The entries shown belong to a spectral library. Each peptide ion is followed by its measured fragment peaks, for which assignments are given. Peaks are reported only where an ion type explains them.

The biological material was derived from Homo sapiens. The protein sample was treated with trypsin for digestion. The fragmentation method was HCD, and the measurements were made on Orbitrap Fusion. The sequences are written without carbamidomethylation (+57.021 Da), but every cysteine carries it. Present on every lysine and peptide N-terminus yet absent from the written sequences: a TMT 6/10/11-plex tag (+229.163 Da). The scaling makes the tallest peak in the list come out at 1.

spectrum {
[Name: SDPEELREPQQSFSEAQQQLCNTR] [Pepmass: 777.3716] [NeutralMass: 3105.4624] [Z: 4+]
| MZ | Abund | assignment |
| ---: | ---: | ---: |
| 120.08 | 0.58 | Imm-F |
| 175.12 | 0.24 | y1 |
| 200.10 | 0.12 | int. AQ |
| 230.17 | 1.00 | cleaved tag |
| 276.17 | 0.10 | y2 |
| 390.21 | 0.14 | y3 |
| 432.23 | 0.80 | b2 |
| 550.24 | 0.46 | y4 |
| 593.30 | 0.20 | b8^2 |
| 658.32 | 0.11 | b4 |
| 663.32 | 0.43 | y5 |
| 705.85 | 0.38 | b10^2 |
| 769.89 | 0.32 | b11^2 |
| 787.36 | 0.16 | b5 |
| 791.38 | 0.40 | y6 |
| 804.39 | 0.24 | b12-H2O^2 |
| 813.40 | 0.30 | b12^2 |
| 886.94 | 0.17 | b13^2 |
| 902.42 | 0.19 | y7-NH3 |
| 919.44 | 0.39 | y7 |
| 930.45 | 0.17 | b14^2 |
| 994.97 | 0.37 | b15^2 |
| 1030.48 | 0.25 | b16^2 |
| 1047.50 | 0.18 | y8 |
| 1094.52 | 0.11 | b17^2 |
| 1118.53 | 0.11 | y9 |
}
How sure: 99%

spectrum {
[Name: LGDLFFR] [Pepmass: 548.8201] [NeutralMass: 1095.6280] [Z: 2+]
| MZ | Abund | assignment |
| ---: | ---: | ---: |
| 120.08 | 1.00 | Imm-F |
| 158.09 | 0.21 | y1-NH3 |
| 175.12 | 0.58 | y1 |
| 229.12 | 0.03 | int. DL |
| 230.17 | 0.57 | cleaved tag |
| 286.14 | 0.09 | int. GDL |
| 305.16 | 0.20 | y2-NH3 |
| 315.26 | 0.10 | a1 |
| 322.19 | 0.06 | y2 |
| 343.25 | 0.10 | b1 |
| 400.28 | 0.03 | b2 |
| 452.23 | 0.05 | y3-NH3 |
| 469.26 | 0.04 | y3 |
| 515.30 | 0.83 | b3 |
| 582.34 | 0.46 | y4 |
| 600.39 | 0.04 | a4 |
| 628.38 | 0.38 | b4 |
| 747.46 | 0.13 | a5 |
| 754.38 | 0.14 | y6 |
| 775.46 | 0.26 | b5 |
}
How sure: 99%

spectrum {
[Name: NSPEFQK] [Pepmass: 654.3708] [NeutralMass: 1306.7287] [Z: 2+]
| MZ | Abund | assignment |
| ---: | ---: | ---: |
| 185.09 | 0.04 | int. SP |
| 227.10 | 0.05 | int. PE |
| 230.17 | 1.00 | cleaved tag |
| 314.13 | 0.03 | int. SPE |
| 316.22 | 0.17 | a1 |
| 344.21 | 0.43 | b1 |
| 374.17 | 0.02 | int. PEF |
| 376.27 | 0.34 | y1 |
| 403.25 | 0.31 | a2 |
| 413.23 | 0.04 | b2-H2O |
| 431.24 | 0.35 | b2 |
| 487.31 | 0.05 | y2-NH3 |
| 504.33 | 0.20 | y2 |
| 629.35 | 0.08 | a4 |
| 645.36 | 0.06 | prec-H2O^2 |
| 645.86 | 0.15 | prec-NH3^2 |
| 651.40 | 0.27 | y3 |
| 657.34 | 0.20 | b4 |
| 776.41 | 0.10 | a5 |
| 780.44 | 0.06 | y4 |
| 804.41 | 0.12 | b5 |
| 877.50 | 0.43 | y5 |
| 904.48 | 0.06 | a6 |
| 932.46 | 0.12 | b6 |
| 964.53 | 0.21 | y6 |
}
How sure: 99%

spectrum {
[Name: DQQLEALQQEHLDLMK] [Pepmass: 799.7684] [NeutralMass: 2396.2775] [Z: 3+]
| MZ | Abund | assignment |
| ---: | ---: | ---: |
| 223.16 | 0.08 | int. HL-CO |
| 230.17 | 1.00 | cleaved tag |
| 239.11 | 0.09 | int. EH-CO |
| 242.15 | 0.07 | int. QL |
| 251.15 | 0.08 | int. HL |
| 267.11 | 0.14 | int. EH |
| 345.20 | 0.12 | b1 |
| 376.27 | 0.57 | y1 |
| 473.25 | 0.09 | b2 |
| 493.29 | 0.08 | y6^2 |
| 507.32 | 0.28 | y2 |
| 601.31 | 0.36 | b3 |
| 620.40 | 0.33 | y3 |
| 714.39 | 0.25 | b4 |
| 718.40 | 0.52 | y4-NH3 |
| 735.43 | 0.58 | y4 |
| 843.44 | 0.44 | b5 |
| 848.51 | 0.39 | y5 |
| 889.45 | 0.11 | b13^2 |
| 890.48 | 0.07 | y13-NH3^2 |
| 914.47 | 0.59 | b6 |
| 985.57 | 0.16 | y6 |
| 1027.56 | 0.36 | b7 |
| 1155.61 | 0.16 | b8 |
| 1283.68 | 0.07 | b9 |
| 1412.72 | 0.15 | b10 |
}
How sure: 99%